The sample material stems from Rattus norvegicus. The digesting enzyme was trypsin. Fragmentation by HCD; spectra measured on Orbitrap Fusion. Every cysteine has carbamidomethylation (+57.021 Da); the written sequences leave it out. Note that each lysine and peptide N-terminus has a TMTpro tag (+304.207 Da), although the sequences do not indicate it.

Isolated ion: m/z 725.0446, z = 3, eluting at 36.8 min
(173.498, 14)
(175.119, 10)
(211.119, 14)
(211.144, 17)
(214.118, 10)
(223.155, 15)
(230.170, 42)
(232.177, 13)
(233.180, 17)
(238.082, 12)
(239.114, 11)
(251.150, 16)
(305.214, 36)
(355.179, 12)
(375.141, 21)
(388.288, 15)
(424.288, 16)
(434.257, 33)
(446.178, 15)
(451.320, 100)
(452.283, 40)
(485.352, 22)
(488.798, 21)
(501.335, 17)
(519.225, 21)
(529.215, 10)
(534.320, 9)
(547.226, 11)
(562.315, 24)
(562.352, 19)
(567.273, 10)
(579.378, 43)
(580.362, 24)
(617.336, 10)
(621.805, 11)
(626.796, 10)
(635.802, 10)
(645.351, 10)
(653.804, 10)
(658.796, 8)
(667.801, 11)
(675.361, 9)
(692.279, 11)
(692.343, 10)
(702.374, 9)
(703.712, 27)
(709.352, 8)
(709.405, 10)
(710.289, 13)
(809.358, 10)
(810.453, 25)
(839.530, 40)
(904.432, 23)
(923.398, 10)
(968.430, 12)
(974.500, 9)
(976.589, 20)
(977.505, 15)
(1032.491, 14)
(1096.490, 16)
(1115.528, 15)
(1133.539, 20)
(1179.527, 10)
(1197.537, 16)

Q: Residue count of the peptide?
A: Length: 13 residues.

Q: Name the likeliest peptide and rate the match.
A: EQM[Oxidation]GSDQTHLFQK, probability 99%

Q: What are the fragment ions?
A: 305.214 intact tag; 434.257 b1; 451.320 y1; 488.798 y5++; 534.320 a2; 562.315 b2; 562.352 y2-NH3; 579.378 y2; 645.351 b3-CH4SO; 658.796 b9-H2O++; 667.801 b9++; 702.374 b4-CH4SO; 703.712 precursor-CH4SO+++; 709.352 b3; 839.530 y4; 904.432 b6-CH4SO; 968.430 b6; 976.589 y5; 1032.491 b7-CH4SO; 1096.490 b7; 1133.539 b8-CH4SO; 1179.527 b8-H2O; 1197.537 b8